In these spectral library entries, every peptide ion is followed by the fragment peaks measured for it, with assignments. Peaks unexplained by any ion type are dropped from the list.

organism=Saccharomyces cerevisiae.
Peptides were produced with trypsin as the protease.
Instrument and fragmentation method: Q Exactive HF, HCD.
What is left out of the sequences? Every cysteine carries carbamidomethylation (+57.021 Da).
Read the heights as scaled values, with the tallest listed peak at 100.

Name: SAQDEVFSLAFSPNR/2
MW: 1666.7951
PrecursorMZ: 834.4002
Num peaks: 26
101.071 30 imm Q
120.081 49 imm F
131.082 14 a2
159.077 18 b2
175.119 12 y1
201.123 9 int. SL
217.082 9 int. DE-CO
244.093 23 int. QD
245.076 13 int. DE
287.135 10 b3
344.143 10 int. DEV
369.187 15 y3-NH3
373.135 13 int. QDE
386.215 28 y3
402.162 15 b4
456.221 9 y4-NH3
473.247 44 y4
531.206 13 b5
620.316 29 y5
691.352 47 y6
804.437 20 y7
891.469 51 y8
1038.537 100 y9
1137.606 36 y10
1266.648 16 y11
1381.677 23 y12
Est. probability: 90%